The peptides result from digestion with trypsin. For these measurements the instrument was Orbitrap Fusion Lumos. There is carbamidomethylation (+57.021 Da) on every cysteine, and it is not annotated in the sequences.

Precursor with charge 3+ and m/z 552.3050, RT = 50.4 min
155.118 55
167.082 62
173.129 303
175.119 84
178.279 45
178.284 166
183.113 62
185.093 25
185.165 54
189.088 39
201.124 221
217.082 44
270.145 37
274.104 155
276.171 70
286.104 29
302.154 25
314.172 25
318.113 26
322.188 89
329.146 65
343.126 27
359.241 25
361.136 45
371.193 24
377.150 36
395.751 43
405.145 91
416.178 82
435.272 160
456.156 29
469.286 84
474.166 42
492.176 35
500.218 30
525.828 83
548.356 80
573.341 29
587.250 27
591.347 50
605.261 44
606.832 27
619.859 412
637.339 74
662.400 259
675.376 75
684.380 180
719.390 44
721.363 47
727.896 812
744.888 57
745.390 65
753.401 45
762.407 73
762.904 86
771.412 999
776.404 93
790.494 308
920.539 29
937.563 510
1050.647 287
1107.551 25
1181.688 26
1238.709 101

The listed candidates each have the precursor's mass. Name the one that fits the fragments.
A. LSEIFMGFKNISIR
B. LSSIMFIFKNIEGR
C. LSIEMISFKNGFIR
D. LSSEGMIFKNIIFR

Selected: D, LSSEGMIFKNIIFR.

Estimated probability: 0.99
Interpreted peaks: {"a2": 173.129, "y1": 175.119, "b2-H2O": 183.113, "internal SE-CO": 189.088, "b2": 201.124, "internal SE": 217.082, "b3-H2O": 270.145, "internal SEG": 274.104, "internal FK": 276.171, "internal GMI": 302.154, "internal EGM": 318.113, "y2": 322.188, "internal SSEG": 361.136, "y6++": 395.751, "internal SEGM": 405.145, "y3": 435.272, "y7++": 469.286, "y8++": 525.828, "y4": 548.356, "b6-H2O": 587.250, "y9++": 591.347, "b6": 605.261, "y10++": 619.859, "y5": 662.400, "y11-H2O++": 675.376, "y11++": 684.380, "y12++": 727.896, "y13-H2O++": 762.407, "y13-NH3++": 762.904, "y13++": 771.412, "y6": 790.494, "y7-NH3": 920.539, "y7": 937.563, "y8": 1050.647, "b10": 1107.551, "y9": 1181.688, "y10": 1238.709}